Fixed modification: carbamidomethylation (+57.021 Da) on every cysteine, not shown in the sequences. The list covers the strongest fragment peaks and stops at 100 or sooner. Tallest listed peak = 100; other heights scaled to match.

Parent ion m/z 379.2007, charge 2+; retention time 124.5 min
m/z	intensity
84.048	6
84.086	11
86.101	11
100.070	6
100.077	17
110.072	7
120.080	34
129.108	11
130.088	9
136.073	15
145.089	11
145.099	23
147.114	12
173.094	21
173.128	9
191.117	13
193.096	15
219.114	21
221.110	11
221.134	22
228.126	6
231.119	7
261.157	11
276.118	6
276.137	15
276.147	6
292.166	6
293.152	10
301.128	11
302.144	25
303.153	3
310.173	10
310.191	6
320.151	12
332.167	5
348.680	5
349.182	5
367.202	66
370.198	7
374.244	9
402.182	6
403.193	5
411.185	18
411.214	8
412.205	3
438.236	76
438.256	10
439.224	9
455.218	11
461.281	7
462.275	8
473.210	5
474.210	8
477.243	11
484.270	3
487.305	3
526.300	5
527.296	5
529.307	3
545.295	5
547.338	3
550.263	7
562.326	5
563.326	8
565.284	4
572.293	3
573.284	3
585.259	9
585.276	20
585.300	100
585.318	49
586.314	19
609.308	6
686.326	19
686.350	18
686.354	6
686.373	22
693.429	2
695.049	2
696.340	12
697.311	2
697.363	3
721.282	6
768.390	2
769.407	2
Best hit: ATFAGYK
Match probability: 99%
Modified residues: none
Elemental formula: C36H52N8O10
Monoisotopic mass: 756.3806 Da
Bonds covered: 6 of 6
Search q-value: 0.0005
Neutral mass: 756.387 Da
Order not shown by the fragments: none
Explained peaks: F immonium (120.080), y1-NH3 (130.088), Y immonium (136.073), a2 (145.099), y1 (147.114), b2 (173.094), int FA-CO (191.117), int FA (219.114), int FAG (276.137), a3 (292.166), y5(2+) (293.152), b3-H2O (302.144), b3-H2O isotope (303.153), y2 (310.173), b3 (320.151), y3-H2O (349.182), y3 (367.202), precursor-H2O(2+) (370.198), y4 (438.236), y5 (585.300), y6 (686.350)

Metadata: Sample: Xenopus laevis. Protease for the digest: trypsin.